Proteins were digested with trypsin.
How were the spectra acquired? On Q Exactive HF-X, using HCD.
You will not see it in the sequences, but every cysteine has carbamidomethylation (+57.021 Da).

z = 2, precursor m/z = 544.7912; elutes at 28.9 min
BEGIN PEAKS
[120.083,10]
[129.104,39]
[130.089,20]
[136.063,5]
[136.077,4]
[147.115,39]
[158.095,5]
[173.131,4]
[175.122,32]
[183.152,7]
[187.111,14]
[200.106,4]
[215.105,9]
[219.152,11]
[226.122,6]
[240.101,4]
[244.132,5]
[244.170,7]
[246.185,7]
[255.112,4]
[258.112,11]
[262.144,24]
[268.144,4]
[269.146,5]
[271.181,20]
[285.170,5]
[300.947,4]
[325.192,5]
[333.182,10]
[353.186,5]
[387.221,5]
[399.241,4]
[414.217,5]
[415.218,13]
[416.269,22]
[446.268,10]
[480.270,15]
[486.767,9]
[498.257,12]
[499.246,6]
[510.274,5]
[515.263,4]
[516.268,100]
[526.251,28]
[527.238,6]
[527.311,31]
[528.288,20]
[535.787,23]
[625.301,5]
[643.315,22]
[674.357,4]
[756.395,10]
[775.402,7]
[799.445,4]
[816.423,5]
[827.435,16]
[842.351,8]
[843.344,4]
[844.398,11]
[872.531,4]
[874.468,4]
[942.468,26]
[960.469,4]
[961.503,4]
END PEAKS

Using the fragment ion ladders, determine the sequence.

Precursor (2+) at m/z 544.7912: neutral mass 1087.568 Da.

y ions in order from the C-terminus, measured from water plus a proton (19.018):
y1 147.115: +128.097 = K
y2 262.144: +115.029 = D
y3 333.182: +71.038 = A
y4 446.268: +113.086 = L/I
Mass difference, last y ion to MH+: 642.31 = a gap that this step does not resolve

b ions in order from the N-terminus, measured from a proton (1.007):
b? 399.241: +398.234 = a gap that this step does not resolve
b? 528.288: +129.047 = E
b? 643.315: +115.027 = D
b? 756.395: +113.080 = L/I
b? 827.435: +71.040 = A
b? 942.468: +115.033 = D
Gap between the last b ion and the whole peptide (MH+, less water): 128.10 = K

These steps get as far as (398.234 Da)EDLADK, leaving the gaps open. L = Leu or Ile.

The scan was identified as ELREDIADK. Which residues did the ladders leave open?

The gap of 398.234 is ELR, calculated 398.228.
Whole peptide: calculated 1087.551 Da, measured 1087.568.

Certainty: 0.99
Peak identities: 147.115 y1 | 262.144 y2 | 333.182 y3 | 446.268 y4 | 480.270 y8++ | 399.241 b3 | 528.288 b4 | 643.315 b5 | 756.395 b6 | 827.435 b7 | 942.468 b8 | 129.104 y1-H2O | 130.089 y1-NH3 | 244.132 y2-H2O | 510.274 b4-H2O | 625.301 b5-H2O | 799.445 a7 | 535.787 precursor-H2O++